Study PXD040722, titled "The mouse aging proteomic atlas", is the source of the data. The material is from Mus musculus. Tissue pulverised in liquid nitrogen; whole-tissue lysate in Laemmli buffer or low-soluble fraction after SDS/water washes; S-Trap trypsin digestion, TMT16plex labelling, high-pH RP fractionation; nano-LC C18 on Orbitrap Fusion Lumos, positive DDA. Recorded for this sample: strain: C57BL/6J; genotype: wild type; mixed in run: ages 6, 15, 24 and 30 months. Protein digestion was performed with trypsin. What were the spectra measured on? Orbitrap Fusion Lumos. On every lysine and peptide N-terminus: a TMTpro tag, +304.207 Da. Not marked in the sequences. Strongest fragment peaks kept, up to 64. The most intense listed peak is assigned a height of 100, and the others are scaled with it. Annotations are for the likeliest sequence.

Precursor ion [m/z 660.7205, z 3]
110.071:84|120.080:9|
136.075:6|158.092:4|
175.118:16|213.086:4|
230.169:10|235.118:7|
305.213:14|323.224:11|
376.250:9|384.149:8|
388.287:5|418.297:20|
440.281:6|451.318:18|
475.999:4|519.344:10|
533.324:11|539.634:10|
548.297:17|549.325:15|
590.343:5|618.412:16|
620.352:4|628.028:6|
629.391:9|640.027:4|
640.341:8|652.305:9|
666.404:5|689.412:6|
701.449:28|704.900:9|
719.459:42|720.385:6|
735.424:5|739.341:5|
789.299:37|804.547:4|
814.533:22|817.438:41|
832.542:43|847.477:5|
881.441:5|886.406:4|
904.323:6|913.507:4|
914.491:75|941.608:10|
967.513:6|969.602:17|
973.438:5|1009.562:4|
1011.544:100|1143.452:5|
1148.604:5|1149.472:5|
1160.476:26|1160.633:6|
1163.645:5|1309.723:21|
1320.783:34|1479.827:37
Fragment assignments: 110.071 (immonium H) | 158.092 (y1-NH3) | 175.118 (y1) | 235.118 (int. HP) | 305.213 (cleaved tag) | 418.297 (b1) | 519.344 (b2) | 618.412 (b3) | 701.449 (b4-H2O) | 719.459 (b4) | 720.385 (y6) | 804.547 (a5) | 814.533 (b5-H2O) | 817.438 (y7) | 832.542 (b5) | 914.491 (y8) | 941.608 (a6) | 969.602 (b6) | 1011.544 (y9) | 1148.604 (y10)
ID: LTVTLHPPPTETTLR, probability 99%
Mods: only the fixed ones
Formula: C83[13C]7H151N21[15N]2O26
Calculated monoisotopic mass: 1979.1376 Da
Backbone bonds with an ion: 10 of 14
Protein match: Titin (Ttn, A2ASS6)
Protein positions: 33568-33582
Observed mass: 1979.140 Da
Order not shown by the fragments: T10-L14